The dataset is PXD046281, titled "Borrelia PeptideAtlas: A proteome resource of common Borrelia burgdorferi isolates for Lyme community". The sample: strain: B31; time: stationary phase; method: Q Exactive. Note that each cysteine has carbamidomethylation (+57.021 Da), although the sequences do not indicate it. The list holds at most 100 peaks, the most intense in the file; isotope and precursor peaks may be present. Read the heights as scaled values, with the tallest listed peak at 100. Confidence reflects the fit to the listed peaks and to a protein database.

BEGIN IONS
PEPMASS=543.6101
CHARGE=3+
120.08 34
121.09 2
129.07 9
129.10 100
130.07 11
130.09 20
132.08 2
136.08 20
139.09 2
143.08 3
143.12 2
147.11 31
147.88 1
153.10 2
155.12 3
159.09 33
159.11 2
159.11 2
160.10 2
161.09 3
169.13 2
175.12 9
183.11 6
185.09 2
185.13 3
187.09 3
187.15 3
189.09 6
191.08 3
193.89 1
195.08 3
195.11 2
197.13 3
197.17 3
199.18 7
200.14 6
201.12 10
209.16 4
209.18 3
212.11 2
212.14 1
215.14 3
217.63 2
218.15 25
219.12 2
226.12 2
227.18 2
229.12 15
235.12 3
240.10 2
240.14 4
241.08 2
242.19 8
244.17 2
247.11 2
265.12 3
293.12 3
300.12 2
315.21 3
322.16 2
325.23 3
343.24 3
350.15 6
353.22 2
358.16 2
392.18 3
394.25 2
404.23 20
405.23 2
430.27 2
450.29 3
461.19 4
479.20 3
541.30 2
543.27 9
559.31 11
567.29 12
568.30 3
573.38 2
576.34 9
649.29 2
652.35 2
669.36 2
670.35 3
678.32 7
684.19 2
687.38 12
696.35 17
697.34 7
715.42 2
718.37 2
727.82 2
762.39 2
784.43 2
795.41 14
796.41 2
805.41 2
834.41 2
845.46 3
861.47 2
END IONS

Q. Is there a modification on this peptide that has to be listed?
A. Yes, the peptide is modified: oxidation on M7.

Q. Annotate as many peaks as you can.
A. 147.11 = y1, 218.15 = y2, 404.23 = y3, 567.29 = y4, 696.35 = y5, 795.41 = y6, 242.19 = b2, 343.24 = b3, 430.27 = b4, 559.31 = b5, 687.38 = b6, 834.41 = b7, 129.10 = y1-H2O, 130.09 = y1-NH3, 200.14 = y2-H2O, 201.12 = y2-NH3, 678.32 = y5-H2O, 325.23 = b3-H2O, 541.30 = b5-H2O, 669.36 = b6-H2O, 670.35 = b6-NH3, 161.09 = internal TS-CO, 187.15 = internal LT-CO, 189.09 = internal TS, 197.13 = internal LT-H2O, 215.14 = internal LT, 219.12 = internal M(ox)V-CO, 229.12 = internal VE, 247.11 = internal M(ox)V, 265.12 = internal EY-CO, 293.12 = internal EY, 322.16 = internal YW-CO, 350.15 = internal YW, 392.18 = internal VEY, 461.19 = internal EYW-H2O, 479.20 = internal EYW, 136.08 = immonium Y, 159.09 = immonium W, 160.10 = immonium W M+1, 405.23 = y3 M+1, 568.30 = y4 M+1, 697.34 = y5 M+1, 796.41 = y6 M+1

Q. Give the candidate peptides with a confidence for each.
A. KLTSEQM(ox)VEYWAK
Certainty: 99%